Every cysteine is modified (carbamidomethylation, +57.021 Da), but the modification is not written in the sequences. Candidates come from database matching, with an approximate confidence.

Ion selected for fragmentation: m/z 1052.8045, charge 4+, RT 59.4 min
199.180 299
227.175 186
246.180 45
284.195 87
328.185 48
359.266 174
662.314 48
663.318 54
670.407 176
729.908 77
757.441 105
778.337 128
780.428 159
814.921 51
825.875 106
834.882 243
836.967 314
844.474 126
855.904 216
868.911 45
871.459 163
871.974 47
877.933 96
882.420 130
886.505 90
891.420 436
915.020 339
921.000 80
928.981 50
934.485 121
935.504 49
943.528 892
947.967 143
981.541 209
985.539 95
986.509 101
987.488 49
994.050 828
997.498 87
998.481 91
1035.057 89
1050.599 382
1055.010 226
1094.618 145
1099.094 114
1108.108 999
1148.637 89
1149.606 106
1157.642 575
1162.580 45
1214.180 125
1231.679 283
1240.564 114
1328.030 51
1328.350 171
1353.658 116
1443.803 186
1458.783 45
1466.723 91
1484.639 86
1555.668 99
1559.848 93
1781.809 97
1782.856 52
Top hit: LLGSYSDLHYGFLEDALVDLTGGVITNIHLHSSPVDLVK
Confidence: secure
Runners-up: n/a
Modifications: none; Chemical formula: C192H299N47O59; Calculated monoisotopic mass: 4207.1841 Da; Protein match: Calpain-13 (CAPN13, Q6MZZ7); Residues: 176-214
Explained peaks:
199.180 299 a2
227.175 186 b2
246.180 45 y2
284.195 87 b3
328.185 48 int(LVD)
359.266 174 y3
662.314 48 unassigned
663.318 54 unassigned
670.407 176 y6
729.908 77 y13^2
757.441 105 y7
778.337 128 unassigned
780.428 159 y14^2
814.921 51 unassigned
825.875 106 unassigned
834.882 243 unassigned
836.967 314 y15^2
844.474 126 y8
855.904 216 b15^2
868.911 45 unassigned
871.459 163 unassigned
871.974 47 unassigned
877.933 96 unassigned
882.420 130 b16-H2O^2
886.505 90 y16^2
891.420 436 b16^2
915.020 339 y17^2
921.000 80 unassigned
928.981 50 unassigned
934.485 121 unassigned
935.504 49 unassigned
943.528 892 y18^2
947.967 143 b17^2
981.541 209 y9
985.539 95 y19-NH3^2
986.509 101 unassigned
987.488 49 unassigned
994.050 828 y19^2
997.498 87 b18^2
998.481 91 unassigned
1035.057 89 unassigned
1050.599 382 y20^2
1055.010 226 b19^2
1094.618 145 y10
1099.094 114 y21-H2O^2
1108.108 999 y21^2
1148.637 89 y22-H2O^2
1149.606 106 unassigned
1157.642 575 y22^2
1162.580 45 unassigned
1214.180 125 y23^2
1231.679 283 y11
1240.564 114 unassigned
1328.030 51 unassigned
1328.350 171 unassigned
1353.658 116 b12
1443.803 186 unassigned
1458.783 45 unassigned
1466.723 91 b13
1484.639 86 unassigned
1555.668 99 unassigned
1559.848 93 y14
1781.809 97 unassigned
1782.856 52 unassigned

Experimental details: Origin (species): Homo sapiens. Protease: trypsin. Acquired with HCD fragmentation.